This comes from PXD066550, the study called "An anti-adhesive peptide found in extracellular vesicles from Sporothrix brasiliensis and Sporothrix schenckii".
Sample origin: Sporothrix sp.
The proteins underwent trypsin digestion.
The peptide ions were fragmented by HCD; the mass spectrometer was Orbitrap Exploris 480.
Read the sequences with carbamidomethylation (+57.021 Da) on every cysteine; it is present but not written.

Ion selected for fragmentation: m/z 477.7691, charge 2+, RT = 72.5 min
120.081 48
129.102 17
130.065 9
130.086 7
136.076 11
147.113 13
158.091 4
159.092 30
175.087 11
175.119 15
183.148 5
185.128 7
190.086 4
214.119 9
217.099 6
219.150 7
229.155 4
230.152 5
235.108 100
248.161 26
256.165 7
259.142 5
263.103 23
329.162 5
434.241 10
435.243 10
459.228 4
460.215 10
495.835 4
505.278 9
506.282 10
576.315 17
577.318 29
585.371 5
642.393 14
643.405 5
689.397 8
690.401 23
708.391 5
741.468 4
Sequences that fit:
1. VFFVDSLK | 0.90
Explained intensity: 17%
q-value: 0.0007
Precursor neutral mass: 953.524 Da
Residues whose order the peaks leave open: V1-F2, F3-L7
What each peak is: F immonium (120.081); y1-H2O (129.102); y1-NH3 (130.086); y1 (147.113); a2 (219.150); y6 (708.391)